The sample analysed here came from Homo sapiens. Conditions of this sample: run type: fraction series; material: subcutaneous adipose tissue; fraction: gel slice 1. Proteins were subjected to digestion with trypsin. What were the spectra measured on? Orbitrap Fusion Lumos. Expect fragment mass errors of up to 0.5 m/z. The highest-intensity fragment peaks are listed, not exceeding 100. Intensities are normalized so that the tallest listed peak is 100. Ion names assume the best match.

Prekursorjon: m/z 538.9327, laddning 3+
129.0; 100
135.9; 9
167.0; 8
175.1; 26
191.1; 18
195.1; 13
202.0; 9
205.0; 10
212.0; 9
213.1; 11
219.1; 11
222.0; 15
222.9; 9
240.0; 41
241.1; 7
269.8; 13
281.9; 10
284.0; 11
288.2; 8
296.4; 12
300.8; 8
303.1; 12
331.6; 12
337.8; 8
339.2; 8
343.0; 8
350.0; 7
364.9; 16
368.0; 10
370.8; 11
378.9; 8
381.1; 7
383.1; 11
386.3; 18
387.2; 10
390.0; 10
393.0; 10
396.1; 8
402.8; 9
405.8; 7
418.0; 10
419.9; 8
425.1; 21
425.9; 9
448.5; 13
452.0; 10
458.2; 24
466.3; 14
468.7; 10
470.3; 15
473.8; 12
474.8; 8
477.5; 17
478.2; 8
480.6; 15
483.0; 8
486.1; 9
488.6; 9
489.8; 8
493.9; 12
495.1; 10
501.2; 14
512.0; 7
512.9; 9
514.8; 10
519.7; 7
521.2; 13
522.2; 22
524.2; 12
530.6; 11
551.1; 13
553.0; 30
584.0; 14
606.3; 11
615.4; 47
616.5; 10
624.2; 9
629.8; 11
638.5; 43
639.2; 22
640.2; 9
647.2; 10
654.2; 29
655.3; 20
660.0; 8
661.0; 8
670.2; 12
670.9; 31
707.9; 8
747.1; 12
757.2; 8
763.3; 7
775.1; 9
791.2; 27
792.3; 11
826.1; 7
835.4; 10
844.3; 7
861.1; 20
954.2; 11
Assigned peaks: y1 (175.1) | y2 (288.2) | y5 (654.2) | y6 (791.2) | y6²⁺ (396.1) | y7 (954.2) | y8²⁺ (551.1) | y10²⁺ (615.4) | b2-H2O (240.0) | b3-H2O or y8³⁺ (368.0) | y3 or b4-H2O (425.1) | immonium Y (135.9) | y6 13C (792.3)
Leading candidate: EKQGAM(ox)YHTQHLR, probability 99%
Mods: oxidation on M6 | Formula: C68H107N23O21S | Theoretical neutral mass: 1613.7733 Da | Backbone bonds with an ion: 7 of 12 | Protein's organism: Homo sapiens | Measured neutral mass: 1613.776 Da